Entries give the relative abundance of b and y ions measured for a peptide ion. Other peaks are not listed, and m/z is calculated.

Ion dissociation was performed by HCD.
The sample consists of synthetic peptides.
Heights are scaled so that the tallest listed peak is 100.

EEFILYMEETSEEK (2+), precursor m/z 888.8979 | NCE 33
147.11 46 y1
259.09 100 b2
406.16 37 b3
492.23 21 y4
593.28 33 y5
982.40 27 y8
1145.47 18 y9

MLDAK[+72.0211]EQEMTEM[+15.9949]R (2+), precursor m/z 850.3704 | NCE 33
175.12 51 y1
245.13 39 b2
322.15 27 y2
360.16 100 b3
431.20 25 b4
552.24 40 y4
631.31 18 b5
635.28 13 y9++
683.29 38 y5
812.33 44 y6
940.39 76 y7
1069.43 75 y8
1269.54 48 y9
1455.61 37 y11
1568.69 17 y12

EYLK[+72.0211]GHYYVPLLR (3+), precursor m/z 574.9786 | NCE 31
175.12 28 y1
201.15 1 y3++
249.67 27 y4++
288.20 8 y2
293.11 9 b2
299.21 1 y5++
401.29 8 y3
462.27 1 y7++
498.34 100 y4
530.80 15 y8++
559.31 18 y9++
597.41 17 y5
659.37 40 y10++
715.91 28 y11++
718.37 1 b11++
760.47 22 y6
797.44 1 y12++
923.53 28 y7
963.46 1 b7
1060.59 3 y8
1117.62 7 y9
1126.52 1 b8
1317.73 1 y10

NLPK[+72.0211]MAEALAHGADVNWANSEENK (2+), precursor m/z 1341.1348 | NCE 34
147.11 30 y1
228.13 37 b2
261.16 100 y2
325.19 81 b3
390.20 69 y3

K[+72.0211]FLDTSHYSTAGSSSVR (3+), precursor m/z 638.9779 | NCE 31
175.12 100 y1
274.19 2 y2
339.18 5 b5++
348.19 11 b2
361.22 2 y3
461.28 2 b3
532.76 2 b8++
576.30 5 b4
592.30 27 y6
619.79 6 y12++
663.34 17 y7
727.83 14 y14++
734.34 11 b13++
764.38 9 b6
764.39 9 y8
784.37 13 y15++
851.42 30 y9
857.91 8 y16++
1014.49 22 y10

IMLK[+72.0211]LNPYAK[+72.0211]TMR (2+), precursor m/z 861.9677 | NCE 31
175.12 12 y1
245.13 45 b2
306.16 5 y2
358.22 16 b3
393.23 1 b6++
407.21 11 y3
421.22 1 y6++
469.74 4 y7++
523.29 2 b8++
558.33 19 b4
583.31 1 y9++
607.32 9 y4
671.42 2 b5
678.36 9 y5
709.39 1 b11++
739.91 1 y11++
785.46 4 b6
805.43 1 y12++
841.42 6 y6
938.48 100 y7
1052.52 79 y8
1116.61 1 b9
1165.60 62 y9
1365.72 17 y10
1478.80 9 y11
1609.84 1 y12

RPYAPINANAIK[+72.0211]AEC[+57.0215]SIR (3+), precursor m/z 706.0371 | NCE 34
175.12 80 y1
288.20 19 y2
293.16 37 b5++
375.24 24 y3
406.72 46 b7++
442.24 45 b8++
488.26 82 b4
499.26 42 b9++
534.78 100 b10++
698.40 71 b6
766.40 12 y13++
812.44 72 b7
883.48 48 b8
997.52 24 b9
1068.56 75 b10
1181.64 54 b11

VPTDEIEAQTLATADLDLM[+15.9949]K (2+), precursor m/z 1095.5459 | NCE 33
147.11 18 y1
197.13 42 b2
294.15 51 y2
298.18 18 b3
407.23 42 y3
413.20 44 b4
522.26 50 y4
542.25 100 b5
635.34 33 y5
655.33 45 b6
750.37 36 y6
784.37 44 b7
821.41 28 y7
855.41 35 b8
922.46 54 y8
983.47 29 b9
993.49 44 y9
1106.58 38 y10
1207.62 37 y11
1268.64 8 b12
1335.68 21 y12
1406.72 32 y13
1535.76 41 y14

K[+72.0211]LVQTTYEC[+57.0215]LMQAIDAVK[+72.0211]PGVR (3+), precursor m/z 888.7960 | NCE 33
175.12 58 y1
314.21 25 b2
413.28 21 b3
428.26 100 y4
628.38 28 y5
727.45 21 y6
798.48 43 y7
913.51 67 y8
1026.59 40 y9
1097.63 13 y10
1225.69 13 y11